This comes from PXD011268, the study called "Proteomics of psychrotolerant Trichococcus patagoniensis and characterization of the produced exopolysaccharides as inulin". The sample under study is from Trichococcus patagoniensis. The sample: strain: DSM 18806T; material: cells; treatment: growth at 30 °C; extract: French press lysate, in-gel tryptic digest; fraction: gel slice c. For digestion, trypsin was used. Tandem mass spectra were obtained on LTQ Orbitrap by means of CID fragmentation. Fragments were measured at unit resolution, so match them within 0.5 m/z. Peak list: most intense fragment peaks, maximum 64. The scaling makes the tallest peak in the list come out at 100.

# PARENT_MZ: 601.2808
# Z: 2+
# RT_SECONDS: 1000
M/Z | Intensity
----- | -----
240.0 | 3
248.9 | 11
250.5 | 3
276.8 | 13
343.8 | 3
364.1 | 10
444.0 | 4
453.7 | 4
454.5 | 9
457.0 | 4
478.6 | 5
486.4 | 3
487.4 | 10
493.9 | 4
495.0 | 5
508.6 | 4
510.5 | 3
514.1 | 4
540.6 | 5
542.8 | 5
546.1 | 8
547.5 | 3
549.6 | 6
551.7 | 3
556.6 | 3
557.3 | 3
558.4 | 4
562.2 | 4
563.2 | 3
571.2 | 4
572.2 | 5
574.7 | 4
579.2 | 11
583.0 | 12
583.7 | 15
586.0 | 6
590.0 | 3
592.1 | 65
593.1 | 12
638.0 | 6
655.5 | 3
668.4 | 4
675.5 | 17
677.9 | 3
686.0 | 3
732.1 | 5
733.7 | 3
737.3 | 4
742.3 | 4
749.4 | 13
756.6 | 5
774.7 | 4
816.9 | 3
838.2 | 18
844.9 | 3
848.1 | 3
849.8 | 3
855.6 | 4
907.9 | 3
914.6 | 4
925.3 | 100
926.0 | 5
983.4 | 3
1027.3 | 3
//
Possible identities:
1. YLSYENQER | 98%
Modifications: none; Theoretical neutral mass: 1200.5411 Da; Explained intensity: 43%; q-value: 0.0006; Protein: Glycosyltransferase involved in cell wall biosynthesis (C8U37_102154, A0A2T5IQE8); Position in protein: 195-203; Organism: Trichococcus patagoniensis; Residues the ladder does not order: Y1-L2, Y4-E5, N6-E8
Fragment matches:
b2 276.8
b3 364.1
y4 546.1
precursor-18^2 592.1
y6 838.2
y7 925.3
b8 1027.3